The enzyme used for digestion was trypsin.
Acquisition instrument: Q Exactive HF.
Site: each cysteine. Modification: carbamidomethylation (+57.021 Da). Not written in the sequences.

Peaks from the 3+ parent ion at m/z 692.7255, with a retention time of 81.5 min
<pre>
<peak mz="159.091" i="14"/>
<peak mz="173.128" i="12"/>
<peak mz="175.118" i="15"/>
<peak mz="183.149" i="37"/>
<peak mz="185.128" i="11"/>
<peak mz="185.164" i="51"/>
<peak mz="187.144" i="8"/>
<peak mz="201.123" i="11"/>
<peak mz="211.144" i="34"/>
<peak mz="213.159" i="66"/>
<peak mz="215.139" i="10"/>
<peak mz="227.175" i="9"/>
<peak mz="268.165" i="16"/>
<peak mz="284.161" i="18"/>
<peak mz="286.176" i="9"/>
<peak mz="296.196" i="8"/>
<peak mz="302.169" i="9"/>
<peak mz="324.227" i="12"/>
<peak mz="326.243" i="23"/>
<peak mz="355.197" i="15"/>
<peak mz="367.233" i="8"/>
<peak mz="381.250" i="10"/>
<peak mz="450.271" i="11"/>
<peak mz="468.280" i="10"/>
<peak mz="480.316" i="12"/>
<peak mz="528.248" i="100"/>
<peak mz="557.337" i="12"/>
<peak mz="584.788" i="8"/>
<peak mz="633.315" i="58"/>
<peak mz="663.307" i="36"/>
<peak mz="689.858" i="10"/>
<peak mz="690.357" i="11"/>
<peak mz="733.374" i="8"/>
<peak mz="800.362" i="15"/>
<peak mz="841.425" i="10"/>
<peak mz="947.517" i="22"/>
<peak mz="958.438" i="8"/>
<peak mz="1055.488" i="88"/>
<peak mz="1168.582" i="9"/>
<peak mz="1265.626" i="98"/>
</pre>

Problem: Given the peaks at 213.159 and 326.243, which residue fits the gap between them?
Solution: The separation is 113.084, consistent with leucine or isoleucine (L/I) at residue mass 113.084.

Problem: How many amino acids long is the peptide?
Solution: The peptide is 19 residues long.

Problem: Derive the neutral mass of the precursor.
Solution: Using (m/z − 1.00728) × 3, the mass is 2075.155 Da.

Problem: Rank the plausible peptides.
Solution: VLLATLSIPLPSAHPEFDR
Estimated confidence: high

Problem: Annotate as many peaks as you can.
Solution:
* 528.25 = y9 2+
* 1265.63 = y11
* 1055.49 = y9
* 213.16 = b2
* 633.32 = y11 2+
* 185.16 = a2
* 183.15 = internal-IP-CO
* 663.31 = y5
* 211.14 = internal-IP
* 326.24 = b3
* 284.16 = internal-TLS-H2O
* 268.17 = internal-LAT-H2O
* 800.36 = y6
* 175.12 = y1
* 324.23 = internal-IPL
* 480.32 = b5-H2O
* 173.13 = internal-LS-CO
* 690.36 = y12 2+ iso1
* 185.13 = internal-LA
* 201.12 = internal-LS
* 689.86 = y12 2+
* 215.14 = internal-TL
* 1168.58 = y10
* 286.18 = internal-LAT
* 227.18 = internal-LL
* 302.17 = internal-TLS
* 187.14 = internal-TL-CO
* 733.37 = y13 2+
* 958.44 = y8
* 584.79 = y10 2+